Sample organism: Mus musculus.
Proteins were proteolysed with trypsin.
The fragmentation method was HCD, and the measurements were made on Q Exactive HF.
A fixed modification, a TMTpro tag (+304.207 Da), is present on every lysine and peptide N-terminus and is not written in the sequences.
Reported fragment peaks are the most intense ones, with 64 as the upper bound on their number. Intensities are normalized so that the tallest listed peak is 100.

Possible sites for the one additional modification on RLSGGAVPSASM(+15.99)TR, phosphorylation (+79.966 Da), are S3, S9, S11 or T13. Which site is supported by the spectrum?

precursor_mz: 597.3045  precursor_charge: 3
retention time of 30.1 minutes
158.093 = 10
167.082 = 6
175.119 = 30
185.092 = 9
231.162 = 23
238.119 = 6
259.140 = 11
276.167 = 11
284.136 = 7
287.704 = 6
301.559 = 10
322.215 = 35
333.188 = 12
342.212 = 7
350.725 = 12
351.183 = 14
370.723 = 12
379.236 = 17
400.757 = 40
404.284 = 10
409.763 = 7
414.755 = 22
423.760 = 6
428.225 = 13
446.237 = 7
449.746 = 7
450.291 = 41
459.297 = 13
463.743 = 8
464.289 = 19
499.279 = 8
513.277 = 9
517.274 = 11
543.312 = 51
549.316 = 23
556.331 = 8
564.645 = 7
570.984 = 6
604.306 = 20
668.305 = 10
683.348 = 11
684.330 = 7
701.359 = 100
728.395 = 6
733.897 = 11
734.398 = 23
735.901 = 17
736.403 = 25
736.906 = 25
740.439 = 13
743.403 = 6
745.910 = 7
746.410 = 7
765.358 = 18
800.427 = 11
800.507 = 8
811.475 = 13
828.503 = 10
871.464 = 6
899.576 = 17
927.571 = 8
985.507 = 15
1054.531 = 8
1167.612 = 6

Site: S3. Peptide: RLS(+79.97)GGAVPSASM(+15.99)TR. b_5 2+ at 428.225, y_6 at 668.305 and y_7 at 765.358 can be explained by S3 but not by S9. Fits S3, not S11: b_5 2+ at 428.225, y_6 at 668.305 and y_7 at 765.358. S3 fits y_2 at 276.167, b_5 2+ at 428.225 and y_7 at 765.358; the alternative, T13, fails to.

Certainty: firm
Marked peaks:
158.093,y_1-NH3
175.119,y_1
231.162,b_1 2+
259.140,y_2-NH3
276.167,y_2
287.704,b_2 2+
322.215,b_3-H3PO4 2+
350.725,b_4-H3PO4 2+
379.236,b_5-H3PO4 2+
414.755,b_6-H3PO4 2+
428.225,b_5 2+
446.237,y_4-CH4SO
463.743,b_6 2+
464.289,b_7-H3PO4 2+
513.277,b_7 2+
517.274,y_5-CH4SO
556.331,b_9-H3PO4 2+
564.645,parent-H3PO4 3+
604.306,y_6-CH4SO
668.305,y_6
701.359,y_7-CH4SO
765.358,y_7
800.427,y_8-CH4SO
828.503,b_6-H3PO4
871.464,y_9-CH4SO
927.571,b_7-H3PO4
985.507,y_11-CH4SO